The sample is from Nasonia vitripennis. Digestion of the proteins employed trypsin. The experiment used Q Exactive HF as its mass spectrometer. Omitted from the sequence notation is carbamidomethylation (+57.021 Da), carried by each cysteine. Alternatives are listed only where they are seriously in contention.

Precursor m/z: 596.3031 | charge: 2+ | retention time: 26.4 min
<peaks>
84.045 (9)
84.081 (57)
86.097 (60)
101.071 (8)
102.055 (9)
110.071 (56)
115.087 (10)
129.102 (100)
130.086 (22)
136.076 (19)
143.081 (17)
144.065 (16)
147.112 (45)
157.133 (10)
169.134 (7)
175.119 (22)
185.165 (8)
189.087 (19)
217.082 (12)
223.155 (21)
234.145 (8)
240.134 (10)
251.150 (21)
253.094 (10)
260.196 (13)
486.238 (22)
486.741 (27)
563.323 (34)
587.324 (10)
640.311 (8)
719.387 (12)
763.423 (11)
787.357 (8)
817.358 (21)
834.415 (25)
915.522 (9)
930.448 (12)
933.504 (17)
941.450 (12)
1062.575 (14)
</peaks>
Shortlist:
1. HLYHSLYMK (90%)
Modifications: none
Chemical formula: C56H82N14O13S
Error: +0.8 ppm
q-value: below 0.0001
Stretches of unproven order: H1-L2, Y3-M8
Marked peaks: 84.081 (imm. K-NH3), 86.097 (imm. L/I), 110.071 (imm. H), 129.102 (y(1)-H2O), 130.086 (y(1)-NH3), 136.076 (imm. Y), 147.112 (y(1)), 223.155 (a(2)), 251.150 (b(2)), 941.450 (y(7))